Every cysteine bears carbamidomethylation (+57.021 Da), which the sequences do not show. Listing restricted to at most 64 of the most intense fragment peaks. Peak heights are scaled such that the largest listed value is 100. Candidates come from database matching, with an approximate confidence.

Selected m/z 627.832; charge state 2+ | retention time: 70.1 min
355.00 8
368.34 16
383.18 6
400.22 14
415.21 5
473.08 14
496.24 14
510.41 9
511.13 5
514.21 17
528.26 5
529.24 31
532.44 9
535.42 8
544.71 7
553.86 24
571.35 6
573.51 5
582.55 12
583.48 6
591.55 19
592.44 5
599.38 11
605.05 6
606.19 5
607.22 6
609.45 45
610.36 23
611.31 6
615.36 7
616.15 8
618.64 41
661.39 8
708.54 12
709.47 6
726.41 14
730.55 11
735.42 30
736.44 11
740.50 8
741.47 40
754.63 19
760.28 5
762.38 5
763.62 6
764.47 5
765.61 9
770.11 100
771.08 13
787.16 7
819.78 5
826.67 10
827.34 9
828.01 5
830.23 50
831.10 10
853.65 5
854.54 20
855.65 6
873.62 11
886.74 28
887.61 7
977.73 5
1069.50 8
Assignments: parent-H2O(2+) = 618.64, y6 = 741.47, y4 = 529.24, y7 = 854.54, b5 = 514.21, y3 = 400.22, b5-H2O = 496.24, b7 = 726.41, a6 = 599.38, y7 13C = 855.65
Proposed sequence: EGDVLLVENTR[Label:13C(6)15N(4)]
ID confidence: leaning
Other possibilities: -
Precursor neutral mass: 1253.649 Da

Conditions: The sample was prepared from Staphylococcus aureus subsp. aureus str. Newman. Digestion of the proteins employed trypsin. Fragmented by CID. Expect fragment mass errors of up to 0.5 m/z.